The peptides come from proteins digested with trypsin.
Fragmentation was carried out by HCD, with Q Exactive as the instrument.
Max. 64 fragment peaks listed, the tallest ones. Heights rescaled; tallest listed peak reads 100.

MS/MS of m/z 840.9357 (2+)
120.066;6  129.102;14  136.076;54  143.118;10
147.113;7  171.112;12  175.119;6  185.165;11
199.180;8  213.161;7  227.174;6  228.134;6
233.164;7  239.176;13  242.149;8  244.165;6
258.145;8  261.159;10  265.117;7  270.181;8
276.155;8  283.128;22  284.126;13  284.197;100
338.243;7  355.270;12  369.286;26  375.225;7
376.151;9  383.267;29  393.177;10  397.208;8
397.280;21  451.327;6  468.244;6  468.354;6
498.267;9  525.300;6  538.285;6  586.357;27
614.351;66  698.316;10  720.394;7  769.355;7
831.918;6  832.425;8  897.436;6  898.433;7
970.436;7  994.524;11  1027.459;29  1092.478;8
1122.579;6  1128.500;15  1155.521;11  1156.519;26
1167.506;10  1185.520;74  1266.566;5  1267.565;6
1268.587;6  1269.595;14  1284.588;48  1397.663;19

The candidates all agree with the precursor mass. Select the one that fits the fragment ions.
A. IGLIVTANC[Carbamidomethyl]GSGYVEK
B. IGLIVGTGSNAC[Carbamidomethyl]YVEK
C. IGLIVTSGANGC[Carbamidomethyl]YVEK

Select B (IGLIVGTGSNAC[Carbamidomethyl]YVEK).

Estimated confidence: 0.99
Identified fragments:
mz,ion
147.113,y1
276.155,y2
375.225,y3
538.285,y4
698.316,y5
769.355,y6
970.436,y8
1027.459,y9
1128.500,y10
1185.520,y11
1284.588,y12
1397.663,y13
171.112,b2
284.197,b3
397.280,b4
129.102,y1-H2O
258.145,y2-H2O
1167.506,y11-H2O
1266.566,y12-H2O
1267.565,y12-NH3
143.118,a2
369.286,a4
831.918,parent-H2O^2
832.425,parent-NH3^2
185.165,int(IV-CO)
199.180,int(LI-CO)
213.161,int(IV)
227.174,int(LI)
270.181,int(IVG)
383.267,int(GLIV)
136.076,imm Y